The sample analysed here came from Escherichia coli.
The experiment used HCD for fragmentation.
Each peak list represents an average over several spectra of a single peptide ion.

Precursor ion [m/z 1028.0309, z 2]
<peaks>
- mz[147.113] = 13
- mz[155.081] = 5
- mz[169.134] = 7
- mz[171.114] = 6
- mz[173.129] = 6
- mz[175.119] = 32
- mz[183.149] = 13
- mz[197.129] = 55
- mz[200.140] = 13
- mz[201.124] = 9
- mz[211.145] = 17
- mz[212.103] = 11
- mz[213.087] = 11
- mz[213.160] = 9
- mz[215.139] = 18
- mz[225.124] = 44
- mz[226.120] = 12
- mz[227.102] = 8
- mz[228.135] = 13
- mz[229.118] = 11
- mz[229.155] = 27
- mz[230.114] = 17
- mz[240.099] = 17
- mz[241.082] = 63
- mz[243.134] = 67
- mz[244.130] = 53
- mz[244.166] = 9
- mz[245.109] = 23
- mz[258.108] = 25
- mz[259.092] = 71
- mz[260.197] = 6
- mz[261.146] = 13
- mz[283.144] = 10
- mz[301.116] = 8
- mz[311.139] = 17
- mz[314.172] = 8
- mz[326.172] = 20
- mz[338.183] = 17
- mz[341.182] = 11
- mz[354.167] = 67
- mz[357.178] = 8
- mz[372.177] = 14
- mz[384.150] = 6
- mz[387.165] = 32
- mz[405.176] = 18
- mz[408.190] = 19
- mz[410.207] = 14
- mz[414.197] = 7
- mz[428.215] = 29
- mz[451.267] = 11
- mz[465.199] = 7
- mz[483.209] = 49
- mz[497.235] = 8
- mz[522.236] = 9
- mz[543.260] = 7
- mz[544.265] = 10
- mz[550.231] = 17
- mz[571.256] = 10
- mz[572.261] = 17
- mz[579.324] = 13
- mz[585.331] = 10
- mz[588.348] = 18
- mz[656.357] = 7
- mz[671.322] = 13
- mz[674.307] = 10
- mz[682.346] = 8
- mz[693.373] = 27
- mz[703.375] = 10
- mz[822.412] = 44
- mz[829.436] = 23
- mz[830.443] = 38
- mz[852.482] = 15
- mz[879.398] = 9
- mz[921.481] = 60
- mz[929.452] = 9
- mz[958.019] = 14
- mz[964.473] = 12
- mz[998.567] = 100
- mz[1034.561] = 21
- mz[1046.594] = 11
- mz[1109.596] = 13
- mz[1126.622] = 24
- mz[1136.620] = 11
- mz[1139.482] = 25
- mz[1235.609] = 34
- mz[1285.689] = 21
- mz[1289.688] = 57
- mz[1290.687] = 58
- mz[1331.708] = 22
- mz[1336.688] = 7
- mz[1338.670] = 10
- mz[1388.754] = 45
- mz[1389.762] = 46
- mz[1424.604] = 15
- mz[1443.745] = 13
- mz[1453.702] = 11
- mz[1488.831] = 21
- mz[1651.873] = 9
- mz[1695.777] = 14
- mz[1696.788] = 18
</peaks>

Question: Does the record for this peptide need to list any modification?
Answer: No, there is none to report.

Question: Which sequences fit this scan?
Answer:
* EQFYVVYQPVVDTQALR, probability 0.99

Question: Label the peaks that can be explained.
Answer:
175.119  y1
230.114  a2
240.099  b2-18
241.082  b2-17
258.108  b2
314.172  VVD internal
387.165  b3-18
405.176  b3
410.207  FYV internal
550.231  b4-18
588.348  y5
703.375  y6
998.567  y9
1109.596  y10-17
1126.622  y10
1235.609  b10-18
1289.688  y11
1290.687  y11 isotope
1388.754  y12
1389.762  y12 isotope

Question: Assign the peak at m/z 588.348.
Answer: m/z 588.348 represents y5, namely the last 5 residues (TQALR), charge 1+.

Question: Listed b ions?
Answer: b2 and b3.

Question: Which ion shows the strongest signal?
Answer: m/z 998.567: y9, the last 9 residues (PVVDTQALR), charge 1+.